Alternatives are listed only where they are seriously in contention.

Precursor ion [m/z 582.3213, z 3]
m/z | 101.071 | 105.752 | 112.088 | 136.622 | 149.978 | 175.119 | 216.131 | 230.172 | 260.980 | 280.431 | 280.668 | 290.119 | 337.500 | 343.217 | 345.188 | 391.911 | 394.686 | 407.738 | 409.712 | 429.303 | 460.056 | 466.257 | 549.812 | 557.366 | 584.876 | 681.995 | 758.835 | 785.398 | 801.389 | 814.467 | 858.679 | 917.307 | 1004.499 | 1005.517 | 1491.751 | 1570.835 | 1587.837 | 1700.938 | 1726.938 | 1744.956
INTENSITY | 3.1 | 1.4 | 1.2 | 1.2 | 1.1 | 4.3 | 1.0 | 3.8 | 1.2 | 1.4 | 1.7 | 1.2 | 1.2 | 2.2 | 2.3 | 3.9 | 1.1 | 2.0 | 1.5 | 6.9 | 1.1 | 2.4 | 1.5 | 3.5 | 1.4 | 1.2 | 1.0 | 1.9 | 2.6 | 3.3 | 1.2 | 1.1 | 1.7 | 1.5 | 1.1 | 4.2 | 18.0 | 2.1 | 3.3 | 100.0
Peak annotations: y1 +R at 175.119; y4++ +QTR at 280.668; y5++ +E at 345.188; y6++ +E at 409.712; y7++ +L at 466.257; b2 +K(tmt)A at 429.303; b3 +Q at 557.366; b4++ +Q at 343.217; b5 +E at 814.467; b5++ at 407.738; b11 at 1570.835; y6-NH3 at 801.389; precursor at 1744.956; immonium Q at 101.071; immonium R-NH3 at 112.088; cleaved tag at 230.172
Best match: K(tmt)AQQELEEQTRR
Conf.: 95%
Theoretical neutral mass: 1743.9430 Da; Mass error: -0.6 ppm; Precursor neutral mass: 1743.942 Da

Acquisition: The biological material was derived from Mus musculus. Sample conditions: material: brain myelin; mixed conditions: wild type and FA2H knockout at 6, 13 and 17 months. Protein cleavage by trypsin. The mass spectrometer was LTQ Orbitrap Velos. Multiply charged fragments may be listed at their singly charged m/z, since the data were charge-deconvoluted.